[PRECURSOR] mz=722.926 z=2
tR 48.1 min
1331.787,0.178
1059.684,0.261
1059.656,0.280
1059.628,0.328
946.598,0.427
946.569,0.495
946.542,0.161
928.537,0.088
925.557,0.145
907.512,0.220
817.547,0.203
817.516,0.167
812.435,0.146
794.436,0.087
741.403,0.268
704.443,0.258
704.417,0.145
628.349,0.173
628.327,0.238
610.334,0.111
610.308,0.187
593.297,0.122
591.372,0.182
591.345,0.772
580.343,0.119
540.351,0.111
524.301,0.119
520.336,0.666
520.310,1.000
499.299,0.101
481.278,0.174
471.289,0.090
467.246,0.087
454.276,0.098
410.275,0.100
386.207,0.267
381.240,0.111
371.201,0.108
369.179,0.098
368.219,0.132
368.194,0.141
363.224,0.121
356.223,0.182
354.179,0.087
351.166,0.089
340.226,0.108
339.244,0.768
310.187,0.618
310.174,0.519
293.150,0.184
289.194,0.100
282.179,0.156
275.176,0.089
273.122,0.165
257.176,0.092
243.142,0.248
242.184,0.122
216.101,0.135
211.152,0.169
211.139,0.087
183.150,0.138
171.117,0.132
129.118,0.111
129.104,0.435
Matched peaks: 310.174 (y2), 520.310 (y4), 591.345 (y5), 704.443 (y6), 817.516 (y7), 946.569 (y8), 1059.656 (y9), 1331.787 (y12), 171.117 (b2), 386.207 (b4), 499.299 (b5), 628.327 (b6), 741.403 (b7), 925.557 (b9), 293.150 (y2-NH3), 928.537 (y8-H2O), 368.194 (b4-H2O), 369.179 (b4-NH3), 481.278 (b5-H2O), 610.308 (b6-H2O), 907.512 (b9-H2O), 216.101 (internal-SQ), 242.184 (internal-IK), 273.122 (internal-GSQ), 282.179 (internal-LAP), 339.244 (internal-PIK), 356.223 (internal-LEI), 371.201 (internal-QLE), 410.275 (internal-APIK)
Best match: LGSQLEILAPIKY (0.99)
Measured neutral mass: 1443.837 Da

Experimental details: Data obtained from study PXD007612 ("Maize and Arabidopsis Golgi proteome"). The study's record names Arabidopsis thaliana and Zea mays. The digestion used trypsin. Run on TripleTOF 5600.